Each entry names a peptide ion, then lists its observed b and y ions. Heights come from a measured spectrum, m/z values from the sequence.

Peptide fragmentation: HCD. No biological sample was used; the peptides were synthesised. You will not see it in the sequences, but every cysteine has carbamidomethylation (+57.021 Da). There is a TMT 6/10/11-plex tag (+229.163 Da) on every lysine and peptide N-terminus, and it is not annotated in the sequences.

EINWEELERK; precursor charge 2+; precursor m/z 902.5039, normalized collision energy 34
MZ = 359.213, int = 100, ion = b1
MZ = 376.276, int = 54, ion = y1
MZ = 472.297, int = 30, ion = b2
MZ = 532.377, int = 36, ion = y2
MZ = 586.340, int = 43, ion = b3
MZ = 609.838, int = 14, ion = y7²⁺
MZ = 714.870, int = 25, ion = b9²⁺
MZ = 723.401, int = 43, ion = y9²⁺
MZ = 772.419, int = 9, ion = b4
MZ = 774.503, int = 15, ion = y4
MZ = 901.462, int = 30, ion = b5
MZ = 903.546, int = 12, ion = y5
MZ = 1030.504, int = 16, ion = b6
MZ = 1032.589, int = 11, ion = y6
MZ = 1143.588, int = 13, ion = b7
MZ = 1218.668, int = 27, ion = y7
MZ = 1272.631, int = 15, ion = b8
MZ = 1332.711, int = 36, ion = y8
MZ = 1445.795, int = 41, ion = y9

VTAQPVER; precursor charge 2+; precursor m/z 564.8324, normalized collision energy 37
MZ = 175.119, int = 96, ion = y1
MZ = 304.162, int = 7, ion = y2
MZ = 329.239, int = 32, ion = b1
MZ = 430.286, int = 8, ion = b2
MZ = 500.283, int = 20, ion = y4
MZ = 501.323, int = 25, ion = b3
MZ = 629.382, int = 100, ion = b4
MZ = 699.378, int = 13, ion = y6
MZ = 800.426, int = 62, ion = y7
MZ = 825.503, int = 12, ion = b6
MZ = 954.546, int = 26, ion = b7

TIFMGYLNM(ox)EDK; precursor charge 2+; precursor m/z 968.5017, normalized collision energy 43
MZ = 331.218, int = 100, ion = b1
MZ = 376.276, int = 80, ion = y1
MZ = 444.302, int = 83, ion = b2
MZ = 491.303, int = 20, ion = y2
MZ = 591.370, int = 59, ion = b3
MZ = 620.345, int = 11, ion = y3
MZ = 722.411, int = 24, ion = b4
MZ = 779.432, int = 34, ion = b5
MZ = 942.496, int = 25, ion = b6
MZ = 1055.580, int = 10, ion = b7
MZ = 1169.623, int = 6, ion = b8

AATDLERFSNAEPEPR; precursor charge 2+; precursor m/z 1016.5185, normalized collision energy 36
MZ = 175.119, int = 21, ion = y1
MZ = 272.172, int = 100, ion = y2
MZ = 301.207, int = 7, ion = b1
MZ = 372.244, int = 4, ion = b2
MZ = 498.267, int = 54, ion = y4
MZ = 588.319, int = 20, ion = b4
MZ = 601.799, int = 3, ion = y10²⁺
MZ = 701.403, int = 4, ion = b5
MZ = 722.863, int = 26, ion = y12²⁺
MZ = 767.889, int = 9, ion = b12²⁺
MZ = 780.376, int = 4, ion = y13²⁺
MZ = 816.415, int = 6, ion = b13²⁺
MZ = 830.446, int = 11, ion = b6
MZ = 866.418, int = 6, ion = y15²⁺
MZ = 880.936, int = 9, ion = b14²⁺
MZ = 899.422, int = 6, ion = y8
MZ = 929.463, int = 5, ion = b15²⁺
MZ = 1046.490, int = 7, ion = y9
MZ = 1202.591, int = 5, ion = y10
MZ = 1444.718, int = 4, ion = y12
MZ = 1534.770, int = 17, ion = b12
MZ = 1760.865, int = 13, ion = b14

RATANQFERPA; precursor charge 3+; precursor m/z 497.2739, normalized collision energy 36
MZ = 187.108, int = 100, ion = y2
MZ = 229.158, int = 18, ion = b2²⁺
MZ = 279.682, int = 8, ion = b3²⁺
MZ = 310.164, int = 2, ion = y5²⁺
MZ = 315.200, int = 5, ion = b4²⁺
MZ = 343.209, int = 35, ion = y3
MZ = 372.222, int = 19, ion = b5²⁺
MZ = 374.193, int = 2, ion = y6²⁺
MZ = 436.251, int = 58, ion = b6²⁺
MZ = 472.251, int = 53, ion = y4
MZ = 509.785, int = 38, ion = b7²⁺
MZ = 558.356, int = 1, ion = b3
MZ = 574.307, int = 68, ion = b8²⁺
MZ = 619.320, int = 44, ion = y5
MZ = 629.393, int = 5, ion = b4
MZ = 652.357, int = 6, ion = b9²⁺
MZ = 743.436, int = 3, ion = b5
MZ = 747.378, int = 15, ion = y6
MZ = 861.421, int = 10, ion = y7
MZ = 871.495, int = 3, ion = b6
MZ = 932.458, int = 7, ion = y8
MZ = 1033.506, int = 5, ion = y9

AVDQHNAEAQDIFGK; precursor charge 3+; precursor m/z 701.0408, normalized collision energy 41
MZ = 301.207, int = 12, ion = b1
MZ = 376.276, int = 29, ion = y1
MZ = 390.714, int = 46, ion = b5²⁺
MZ = 400.276, int = 10, ion = b2
MZ = 433.297, int = 49, ion = y2
MZ = 447.735, int = 83, ion = b6²⁺
MZ = 483.254, int = 41, ion = b7²⁺
MZ = 515.303, int = 100, ion = b3
MZ = 547.775, int = 28, ion = b8²⁺
MZ = 580.366, int = 62, ion = y3
MZ = 583.294, int = 10, ion = b9²⁺
MZ = 643.361, int = 100, ion = b4
MZ = 693.450, int = 24, ion = y4
MZ = 704.836, int = 9, ion = b11²⁺
MZ = 780.420, int = 11, ion = b5
MZ = 808.477, int = 18, ion = y5
MZ = 894.463, int = 6, ion = b6
MZ = 936.535, int = 6, ion = y6
MZ = 965.500, int = 2, ion = b7
MZ = 1007.572, int = 11, ion = y7
MZ = 1136.615, int = 3, ion = y8

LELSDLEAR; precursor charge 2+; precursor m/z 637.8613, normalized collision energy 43
MZ = 175.119, int = 66, ion = y1
MZ = 246.156, int = 100, ion = y2
MZ = 343.254, int = 26, ion = b1
MZ = 375.199, int = 4, ion = y3
MZ = 472.297, int = 45, ion = b2
MZ = 488.283, int = 61, ion = y4
MZ = 585.381, int = 17, ion = b3
MZ = 603.310, int = 5, ion = y5
MZ = 672.413, int = 13, ion = b4
MZ = 690.342, int = 6, ion = y6
MZ = 787.440, int = 94, ion = b5
MZ = 803.426, int = 15, ion = y7
MZ = 900.524, int = 16, ion = b6
MZ = 932.468, int = 12, ion = y8
MZ = 1029.567, int = 13, ion = b7

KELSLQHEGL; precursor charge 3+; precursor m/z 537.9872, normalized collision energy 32
MZ = 132.102, int = 4, ion = y1
MZ = 189.123, int = 2, ion = y2
MZ = 318.166, int = 1, ion = y3
MZ = 358.739, int = 3, ion = b2²⁺
MZ = 415.281, int = 2, ion = b3²⁺
MZ = 455.225, int = 5, ion = y4
MZ = 458.797, int = 10, ion = b4²⁺
MZ = 515.339, int = 20, ion = b5²⁺
MZ = 579.368, int = 100, ion = b6²⁺
MZ = 647.898, int = 10, ion = b7²⁺
MZ = 712.419, int = 1, ion = b8²⁺
MZ = 1029.671, int = 1, ion = b5
MZ = 1157.729, int = 3, ion = b6

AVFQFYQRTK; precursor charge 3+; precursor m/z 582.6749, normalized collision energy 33
MZ = 301.207, int = 54, ion = b1
MZ = 317.216, int = 9, ion = y3²⁺
MZ = 376.276, int = 59, ion = y1
MZ = 381.245, int = 7, ion = y4²⁺
MZ = 400.276, int = 66, ion = b2
MZ = 462.777, int = 13, ion = y5²⁺
MZ = 477.323, int = 93, ion = y2
MZ = 536.311, int = 9, ion = y6²⁺
MZ = 547.344, int = 45, ion = b3
MZ = 600.340, int = 16, ion = y7²⁺
MZ = 635.351, int = 28, ion = b8²⁺
MZ = 673.875, int = 47, ion = y8²⁺
MZ = 675.403, int = 100, ion = b4
MZ = 685.875, int = 11, ion = b9²⁺
MZ = 723.409, int = 60, ion = y9²⁺
MZ = 761.483, int = 5, ion = y4
MZ = 822.471, int = 65, ion = b5
MZ = 924.546, int = 5, ion = y5
MZ = 985.534, int = 16, ion = b6
MZ = 1113.593, int = 4, ion = b7

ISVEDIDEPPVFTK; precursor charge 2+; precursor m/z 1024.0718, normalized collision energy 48
MZ = 343.254, int = 83, ion = b1
MZ = 376.276, int = 45, ion = y1
MZ = 430.286, int = 100, ion = b2
MZ = 477.323, int = 30, ion = y2
MZ = 529.355, int = 25, ion = b3
MZ = 624.392, int = 28, ion = y3
MZ = 658.397, int = 25, ion = b4
MZ = 723.460, int = 4, ion = y4
MZ = 773.424, int = 74, ion = b5
MZ = 820.513, int = 16, ion = y5
MZ = 886.508, int = 4, ion = b6
MZ = 917.566, int = 12, ion = y6
MZ = 1001.535, int = 30, ion = b7
MZ = 1130.578, int = 6, ion = b8

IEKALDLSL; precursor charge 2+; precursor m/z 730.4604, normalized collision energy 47
MZ = 132.102, int = 17, ion = y1
MZ = 219.134, int = 24, ion = y2
MZ = 343.254, int = 88, ion = b1
MZ = 450.800, int = 34, ion = b4²⁺
MZ = 472.297, int = 79, ion = b2
MZ = 507.342, int = 17, ion = b5²⁺
MZ = 559.337, int = 2, ion = y8²⁺
MZ = 564.855, int = 100, ion = b6²⁺
MZ = 621.397, int = 2, ion = b7²⁺
MZ = 829.555, int = 11, ion = b3
MZ = 988.624, int = 2, ion = y7
MZ = 1117.667, int = 2, ion = y8
MZ = 1128.703, int = 5, ion = b6

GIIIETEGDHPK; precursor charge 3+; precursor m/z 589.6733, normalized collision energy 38
MZ = 237.168, int = 5, ion = y2²⁺
MZ = 287.192, int = 4, ion = b1
MZ = 305.697, int = 10, ion = y3²⁺
MZ = 376.276, int = 16, ion = y1
MZ = 391.722, int = 4, ion = y5²⁺
MZ = 400.276, int = 16, ion = b2
MZ = 456.243, int = 1, ion = y6²⁺
MZ = 473.328, int = 100, ion = y2
MZ = 506.767, int = 3, ion = y7²⁺
MZ = 513.360, int = 30, ion = b3
MZ = 571.288, int = 1, ion = y8²⁺
MZ = 610.387, int = 5, ion = y3
MZ = 626.444, int = 20, ion = b4
MZ = 647.846, int = 3, ion = b10²⁺
MZ = 725.414, int = 1, ion = y4
MZ = 755.486, int = 16, ion = b5
MZ = 782.436, int = 3, ion = y5
MZ = 856.534, int = 5, ion = b6
MZ = 911.478, int = 1, ion = y6
MZ = 985.577, int = 3, ion = b7
MZ = 1012.526, int = 1, ion = y7
MZ = 1042.598, int = 3, ion = b8
MZ = 1141.569, int = 1, ion = y8
MZ = 1157.625, int = 16, ion = b9